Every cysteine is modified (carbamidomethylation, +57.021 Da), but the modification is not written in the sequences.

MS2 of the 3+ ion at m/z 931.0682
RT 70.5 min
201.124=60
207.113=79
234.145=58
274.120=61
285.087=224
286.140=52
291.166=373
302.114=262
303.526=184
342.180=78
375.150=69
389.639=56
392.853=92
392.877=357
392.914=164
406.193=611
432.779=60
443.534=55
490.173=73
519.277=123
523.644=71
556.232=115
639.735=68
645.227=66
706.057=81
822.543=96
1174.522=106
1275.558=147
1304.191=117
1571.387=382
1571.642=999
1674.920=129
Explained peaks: {"234.145": "y2", "286.140": "LN(+0.98)G internal", "291.166": "y3", "375.150": "b3", "406.193": "y4", "490.173": "b4", "519.277": "y5", "1174.522": "y10", "1275.558": "y11"}
Candidate: GMWDLSFPEDNSHTSEFYELN(+0.98)GSK
Confidence: 0.90
Modifications: deamidation on N21
Theoretical neutral mass: 2790.1755 Da
Backbone bonds with an ion: 8 of 23
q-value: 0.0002
Organism: Schistosoma mansoni

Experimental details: Sample species: Schistosoma mansoni. Conditions of this sample: material: esophageal fragment; time: adult, 45 days after mouse infection. Peptides were produced with trypsin as the protease.